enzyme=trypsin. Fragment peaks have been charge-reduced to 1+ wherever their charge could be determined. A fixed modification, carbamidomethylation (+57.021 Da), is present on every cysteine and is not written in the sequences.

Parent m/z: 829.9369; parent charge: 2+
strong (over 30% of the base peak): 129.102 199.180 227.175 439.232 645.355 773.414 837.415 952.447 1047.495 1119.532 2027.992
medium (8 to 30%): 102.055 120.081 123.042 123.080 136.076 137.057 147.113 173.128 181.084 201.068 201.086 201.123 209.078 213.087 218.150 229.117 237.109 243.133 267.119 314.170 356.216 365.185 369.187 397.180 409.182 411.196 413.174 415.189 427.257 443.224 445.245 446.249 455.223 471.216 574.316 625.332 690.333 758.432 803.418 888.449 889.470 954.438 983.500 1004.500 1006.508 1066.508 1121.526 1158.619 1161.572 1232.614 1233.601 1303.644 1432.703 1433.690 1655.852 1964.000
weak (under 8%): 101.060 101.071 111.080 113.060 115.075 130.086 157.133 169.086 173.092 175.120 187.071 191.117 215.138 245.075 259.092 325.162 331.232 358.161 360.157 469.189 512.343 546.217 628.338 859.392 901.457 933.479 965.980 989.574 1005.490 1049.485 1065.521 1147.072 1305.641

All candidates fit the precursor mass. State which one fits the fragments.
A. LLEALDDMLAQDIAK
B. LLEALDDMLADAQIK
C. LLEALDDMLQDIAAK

Answer A: LLEALDDMLAQDIAK. A count of matched b and y ions gives 16 for A, 14 for B and 14 for C.

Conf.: almost certain
Annotation:
147.113	y1+
218.150	y2+
331.232	y3+
574.316	y5+
645.355	y6+
758.432	y7+
889.470	y8+
445.245	y8++
1004.500	y9+
1119.532	y10+
1232.614	y11+
1303.644	y12+
1432.703	y13+
227.175	b2+
356.216	b3+
427.257	b4+
129.102	y1-H2O+
130.086	y1-NH3+
201.123	y2-NH3+
628.338	y6-NH3+
199.180	a2+
314.170	int. LEA
360.157	int. DML
101.071	imm Q
102.055	imm E